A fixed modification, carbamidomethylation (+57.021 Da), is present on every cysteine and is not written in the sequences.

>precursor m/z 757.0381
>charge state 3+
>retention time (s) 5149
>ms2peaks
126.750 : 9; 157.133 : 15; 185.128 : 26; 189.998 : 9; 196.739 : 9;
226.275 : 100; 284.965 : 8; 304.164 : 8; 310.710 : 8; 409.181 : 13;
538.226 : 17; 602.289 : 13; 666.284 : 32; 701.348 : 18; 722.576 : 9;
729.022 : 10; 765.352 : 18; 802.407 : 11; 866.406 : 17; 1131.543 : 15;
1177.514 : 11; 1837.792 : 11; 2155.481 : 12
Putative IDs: {"LAMSPFTAAAISNQTVQESM(+15.99)R": 0.90}
Modifications: oxidation on M20
Monoisotopic mass: 2268.0879 Da
Error: +2.0 ppm
Matched intensity: 44%
Species: Chlamydomonas reinhardtii
Order not shown by the fragments: L1-A2, M3-Q14, S19-R21
Matched peaks: 666.284 -> y5, 185.128 -> b2, 765.352 -> y6, 866.406 -> y7, 538.226 -> y4, 157.133 -> a2, 602.289 -> y5-CH4SO, 409.181 -> y3, 1177.514 -> y10-H2O, 802.407 -> y7-CH4SO

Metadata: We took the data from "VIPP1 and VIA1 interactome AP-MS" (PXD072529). The study's record names Synechocystis sp. PCC 6803 and Chlamydomonas reinhardtii. Experimental condition: extract: co-immunoprecipitation eluate, in-gel trypsin digest. The enzyme used for digestion was trypsin. The fragmentation method was HCD.